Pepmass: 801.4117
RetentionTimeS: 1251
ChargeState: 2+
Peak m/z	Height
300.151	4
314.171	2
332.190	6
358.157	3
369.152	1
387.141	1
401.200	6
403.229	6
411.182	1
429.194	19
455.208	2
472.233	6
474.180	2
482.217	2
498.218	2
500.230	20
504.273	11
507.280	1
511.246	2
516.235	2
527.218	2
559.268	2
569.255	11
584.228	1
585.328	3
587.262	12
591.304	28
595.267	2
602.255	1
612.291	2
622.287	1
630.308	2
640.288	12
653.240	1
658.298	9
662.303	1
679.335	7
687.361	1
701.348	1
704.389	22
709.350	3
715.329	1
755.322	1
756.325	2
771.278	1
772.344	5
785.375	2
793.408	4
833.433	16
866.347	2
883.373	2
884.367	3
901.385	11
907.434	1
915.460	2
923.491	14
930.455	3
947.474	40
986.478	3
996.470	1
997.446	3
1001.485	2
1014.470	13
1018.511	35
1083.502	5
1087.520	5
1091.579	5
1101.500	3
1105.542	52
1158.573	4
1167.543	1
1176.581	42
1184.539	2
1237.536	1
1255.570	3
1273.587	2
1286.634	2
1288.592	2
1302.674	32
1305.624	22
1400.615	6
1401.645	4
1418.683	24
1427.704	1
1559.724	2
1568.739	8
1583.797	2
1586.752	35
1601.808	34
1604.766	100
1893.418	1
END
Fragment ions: [(585.33, "y5"), (923.49, "y9"), (1091.58, "y11"), (1302.67, "y13"), (709.35, "y14^2"), (300.15, "b3"), (511.25, "b5"), (679.34, "b7"), (930.46, "b10"), (662.30, "b7-NH3"), (1601.81, "p")]
Interpretation: ALDPNPAPGPSPLNNK
ID confidence: medium, 70%
Observed mass: 1600.809 Da

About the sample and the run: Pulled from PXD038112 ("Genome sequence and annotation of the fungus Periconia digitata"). Derived from Periconia digitata. Recorded for this sample: strain: Y3 (CNCM I-4278); material: mycelium. The protease here was trypsin. The measurements were made on timsTOF Pro.